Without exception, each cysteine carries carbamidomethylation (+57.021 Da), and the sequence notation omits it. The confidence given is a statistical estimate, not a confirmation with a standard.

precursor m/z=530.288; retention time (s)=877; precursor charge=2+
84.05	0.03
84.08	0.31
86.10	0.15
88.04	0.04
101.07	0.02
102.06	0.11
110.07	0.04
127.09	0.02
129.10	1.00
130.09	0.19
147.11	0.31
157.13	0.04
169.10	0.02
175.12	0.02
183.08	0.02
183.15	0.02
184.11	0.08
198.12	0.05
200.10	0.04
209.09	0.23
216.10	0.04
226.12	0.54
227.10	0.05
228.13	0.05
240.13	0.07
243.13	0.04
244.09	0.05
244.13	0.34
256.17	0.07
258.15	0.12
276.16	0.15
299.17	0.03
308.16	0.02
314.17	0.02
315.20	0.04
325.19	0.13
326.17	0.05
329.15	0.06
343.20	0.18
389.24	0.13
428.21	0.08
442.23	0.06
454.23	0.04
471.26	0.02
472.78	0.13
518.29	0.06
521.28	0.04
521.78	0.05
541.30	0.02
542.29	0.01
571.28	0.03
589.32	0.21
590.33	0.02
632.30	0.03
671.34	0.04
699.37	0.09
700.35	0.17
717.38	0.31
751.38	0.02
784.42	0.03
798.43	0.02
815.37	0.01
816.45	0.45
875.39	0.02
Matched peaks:
147.11: y1 +K
276.16: y2 +E
389.24: y3 +I
518.29: y4 +E
589.32: y5 +A
717.38: y6 +Q
816.45: y7 +V
472.78: y8(2+) +K
244.13: b2 +DK
343.20: b3 +V
471.26: b4 +Q
671.34: b6 +AE
784.42: b7 +I
129.10: y1-H2O
130.09: y1-NH3
258.15: y2-H2O
699.37: y6-H2O
700.35: y6-NH3
798.43: y7-H2O
226.12: b2-H2O
227.10: b2-NH3
325.19: b3-H2O
326.17: b3-NH3
454.23: b4-NH3
88.04: a1
315.20: a3
521.28: precursor-H2O(2+)
521.78: precursor-NH3(2+)
200.10: QA internal
228.13: VQ internal
243.13: EI internal
299.17: VQA internal
314.17: AEI internal
329.15: QAE internal
428.21: VQAE internal
442.23: QAEI internal
84.05: immonium E-H2O
84.08: immonium K-NH3
86.10: immonium L/I
101.07: immonium Q
102.06: immonium E
Best match: DKVQAEIEK
Assignment confidence: confident, 99%
Theoretical neutral mass: 1058.5608 Da
Intensity explained: 86%
Backbone bonds with an ion: 8 of 8
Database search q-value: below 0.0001
Protein's organism: Paracoccus denitrificans
Neutral mass: 1058.561 Da
Stretches of unproven order: none

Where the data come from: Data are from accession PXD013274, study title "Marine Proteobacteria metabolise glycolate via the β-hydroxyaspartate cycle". Origin (species): Paracoccus denitrificans PD1222. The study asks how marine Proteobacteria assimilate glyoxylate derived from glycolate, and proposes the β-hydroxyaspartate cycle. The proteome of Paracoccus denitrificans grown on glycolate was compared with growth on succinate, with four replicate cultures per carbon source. Experimental condition: strain: PD1222; material: cells; time: mid-exponential phase; extract: SDS lysate, tryptic peptides (SP3). Proteolysis: trypsin. These spectra were measured on Q Exactive.